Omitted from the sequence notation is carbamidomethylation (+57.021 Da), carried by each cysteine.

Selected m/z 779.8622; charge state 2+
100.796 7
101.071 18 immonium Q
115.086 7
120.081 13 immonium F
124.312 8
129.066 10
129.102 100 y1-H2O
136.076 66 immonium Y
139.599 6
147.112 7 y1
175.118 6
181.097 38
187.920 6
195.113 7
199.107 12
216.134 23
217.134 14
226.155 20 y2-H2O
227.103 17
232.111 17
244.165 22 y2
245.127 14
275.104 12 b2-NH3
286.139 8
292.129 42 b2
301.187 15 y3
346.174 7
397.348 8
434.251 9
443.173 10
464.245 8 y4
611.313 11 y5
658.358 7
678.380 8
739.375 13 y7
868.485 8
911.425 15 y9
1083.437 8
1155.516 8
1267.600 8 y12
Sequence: YQLNEGDGAFYGPK [almost certain]
Modifications: none
Chemical formula: C71H99N17O23
Calculated monoisotopic mass: 1557.7100 Da
Mass error: -0.1 ppm
Explained intensity: 57%
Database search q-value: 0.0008
From protein: Probable threonine--tRNA ligase, cytoplasmic (H312_02839, A0A059EYF6)
Protein positions: 386-399
Order taken from the database: Y1-Q2, L3-E5, G6-D7, G8-A9

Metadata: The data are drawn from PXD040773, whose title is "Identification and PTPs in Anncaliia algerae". Sampled organism(s): Anncaliia algerae. The study sought new polar tube proteins of the microsporidian Anncaliia algerae. Polar tubes were purified from germinated spores, and their proteins were extracted in three ways (total extract, SDS extract, and sequential SDS then DTT extract) and identified by LC-MS/MS. Experimental condition: material: purified polar tubes from germinated spores; extract: total extract: 2.5% SDS with 100 mM DTT. The digestion used trypsin. Peptides were fragmented with HCD and the spectra were recorded on Q Exactive HF.